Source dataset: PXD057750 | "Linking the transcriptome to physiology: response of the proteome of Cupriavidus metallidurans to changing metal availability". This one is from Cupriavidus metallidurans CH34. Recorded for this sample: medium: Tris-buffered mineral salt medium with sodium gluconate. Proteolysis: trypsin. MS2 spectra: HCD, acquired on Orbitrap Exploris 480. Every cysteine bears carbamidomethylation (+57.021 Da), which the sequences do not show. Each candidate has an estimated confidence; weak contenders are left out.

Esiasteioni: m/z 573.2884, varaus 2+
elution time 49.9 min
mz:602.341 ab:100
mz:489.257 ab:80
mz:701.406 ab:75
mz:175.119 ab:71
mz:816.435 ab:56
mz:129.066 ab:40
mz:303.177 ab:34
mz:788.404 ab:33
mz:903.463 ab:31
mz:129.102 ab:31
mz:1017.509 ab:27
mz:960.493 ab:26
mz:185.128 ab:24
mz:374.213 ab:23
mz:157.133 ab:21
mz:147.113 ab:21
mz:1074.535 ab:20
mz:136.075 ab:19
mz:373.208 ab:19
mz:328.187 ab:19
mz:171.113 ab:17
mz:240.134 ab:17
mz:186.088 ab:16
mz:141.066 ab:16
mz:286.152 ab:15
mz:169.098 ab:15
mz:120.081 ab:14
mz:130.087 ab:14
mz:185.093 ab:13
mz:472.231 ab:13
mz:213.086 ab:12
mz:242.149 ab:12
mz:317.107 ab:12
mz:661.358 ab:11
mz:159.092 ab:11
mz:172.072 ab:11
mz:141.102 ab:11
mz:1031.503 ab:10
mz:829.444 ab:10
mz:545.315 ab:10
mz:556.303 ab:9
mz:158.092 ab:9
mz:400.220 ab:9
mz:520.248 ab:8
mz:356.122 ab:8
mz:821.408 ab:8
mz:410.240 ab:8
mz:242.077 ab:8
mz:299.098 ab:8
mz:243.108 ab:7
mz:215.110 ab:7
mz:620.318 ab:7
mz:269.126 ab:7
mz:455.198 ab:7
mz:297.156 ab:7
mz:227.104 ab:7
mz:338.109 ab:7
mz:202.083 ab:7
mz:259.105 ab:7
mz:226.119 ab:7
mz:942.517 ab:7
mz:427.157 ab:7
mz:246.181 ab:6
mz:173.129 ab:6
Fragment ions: 175.119 [y1 +R] | 303.177 [y2 +Q] | 489.257 [y3 +W] | 602.341 [y4 +L] | 701.406 [y5 +V] | 816.435 [y6 +D] | 903.463 [y7 +S] | 960.493 [y8 +G] | 1017.509 [y9 +G] | 1074.535 [y10 +G] | 129.066 [b2 +AG] | 186.088 [b3 +G] | 243.108 [b4 +G] | 286.152 [y2-NH3] | 472.231 [y3-NH3] | 427.157 [b6-H2O] | 158.092 [a3] | 172.072 [int. GGG] | 202.083 [int. GGS] | 259.105 [int. GGGS] | 317.107 [int. GGSD] | 328.187 [int. DVL] | 159.092 [imm. W]
Call: AGGGSDVLWQR 0.99
Calculated mass: 1144.5625 Da | Precursor error: -0.2 ppm | Matched intensity: 57% | Bonds covered: 10 of 10 | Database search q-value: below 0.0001 | Protein: Cobalamin adenosyltransferase (cobO, Q1LJ80) | Protein positions: 170-180 | Organism: Cupriavidus metallidurans